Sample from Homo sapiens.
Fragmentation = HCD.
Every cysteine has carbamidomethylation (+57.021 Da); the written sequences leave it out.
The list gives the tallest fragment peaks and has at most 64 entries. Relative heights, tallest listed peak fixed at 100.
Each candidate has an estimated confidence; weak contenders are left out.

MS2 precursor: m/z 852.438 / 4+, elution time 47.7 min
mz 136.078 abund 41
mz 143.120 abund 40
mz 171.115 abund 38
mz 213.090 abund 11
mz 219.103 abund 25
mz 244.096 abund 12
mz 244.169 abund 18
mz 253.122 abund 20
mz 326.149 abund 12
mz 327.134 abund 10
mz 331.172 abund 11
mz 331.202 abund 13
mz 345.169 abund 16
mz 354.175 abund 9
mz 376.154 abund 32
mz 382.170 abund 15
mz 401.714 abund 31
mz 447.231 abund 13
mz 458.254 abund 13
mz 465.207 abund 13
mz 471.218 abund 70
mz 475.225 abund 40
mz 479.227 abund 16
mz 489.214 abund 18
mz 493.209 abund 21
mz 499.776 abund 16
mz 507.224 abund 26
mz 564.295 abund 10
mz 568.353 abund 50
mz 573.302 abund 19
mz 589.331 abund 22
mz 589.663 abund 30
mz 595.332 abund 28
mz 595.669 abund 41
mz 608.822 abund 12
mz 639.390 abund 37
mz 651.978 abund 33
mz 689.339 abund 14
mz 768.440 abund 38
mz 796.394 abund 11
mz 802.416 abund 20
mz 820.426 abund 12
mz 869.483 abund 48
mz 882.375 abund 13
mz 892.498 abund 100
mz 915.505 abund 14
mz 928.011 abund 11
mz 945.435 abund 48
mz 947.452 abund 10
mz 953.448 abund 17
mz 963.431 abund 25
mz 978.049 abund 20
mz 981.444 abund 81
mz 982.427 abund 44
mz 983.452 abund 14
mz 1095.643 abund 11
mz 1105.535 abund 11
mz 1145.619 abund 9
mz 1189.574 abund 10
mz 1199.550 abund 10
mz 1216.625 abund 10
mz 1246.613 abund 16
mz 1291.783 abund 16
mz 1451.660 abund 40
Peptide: [+43.0058]-WYHTFYNELRVAPDEHPILLTEAPLNPK (prob. 0.90)
Elemental formula: C159H232N40O44
Backbone bonds with an ion: 8 of 27
Protein match: Beta-actin-like protein 2 (ACTBL2, Q562R1)
Position in protein: 87-114
Taxon: Homo sapiens
Precursor neutral mass: 3405.723 Da
Peak annotations: {"y2": 244.169, "y5": 568.353, "y6": 639.390, "y7": 768.440, "y8": 869.483, "y10": 1095.643, "y16++": 892.498, "y16+++": 595.332, "y17++": 928.011, "int PDEHPI": 689.339, "Imm-Y": 136.078, "y16+++ isotope": 595.669}